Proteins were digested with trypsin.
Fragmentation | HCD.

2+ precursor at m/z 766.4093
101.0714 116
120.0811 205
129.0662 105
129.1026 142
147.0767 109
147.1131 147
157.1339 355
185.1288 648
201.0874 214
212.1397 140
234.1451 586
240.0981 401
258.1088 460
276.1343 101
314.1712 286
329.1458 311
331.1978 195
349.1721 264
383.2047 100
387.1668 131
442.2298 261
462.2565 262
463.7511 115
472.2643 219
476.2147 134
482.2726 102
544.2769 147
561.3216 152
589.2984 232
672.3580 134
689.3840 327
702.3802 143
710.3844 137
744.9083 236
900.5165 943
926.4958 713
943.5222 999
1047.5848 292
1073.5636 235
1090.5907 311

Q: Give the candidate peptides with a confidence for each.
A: LAEQFPR[+0.9840]QVLDSK
Estimated probability: 0.99
Close rivals: -

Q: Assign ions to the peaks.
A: imm Q = 101.0714; imm F = 120.0811; y1-H2O = 129.1026; y1 = 147.1131; a2 = 157.1339; b2 = 185.1288; internal AE = 201.0874; y2 = 234.1451; internal EQ-H2O = 240.0981; internal EQ = 258.1088; internal QF = 276.1343; b3 = 314.1712; internal AEQ = 329.1458; y3 = 349.1721; internal PR[+0.9840]Q = 383.2047; b4 = 442.2298; y4 = 462.2565; y8-NH3^2 = 463.7511; y8^2 = 472.2643; internal AEQF = 476.2147; internal PR[+0.9840]QV = 482.2726; y5 = 561.3216; b5 = 589.2984; y6-NH3 = 672.3580; y6 = 689.3840; internal PR[+0.9840]QVLD = 710.3844; y8-NH3 = 926.4958; y8 = 943.5222; y9-NH3 = 1073.5636; y9 = 1090.5907

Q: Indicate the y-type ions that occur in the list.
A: y1, y2, y3, y4, y5, y6, y8 and y9.

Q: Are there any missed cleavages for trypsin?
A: No.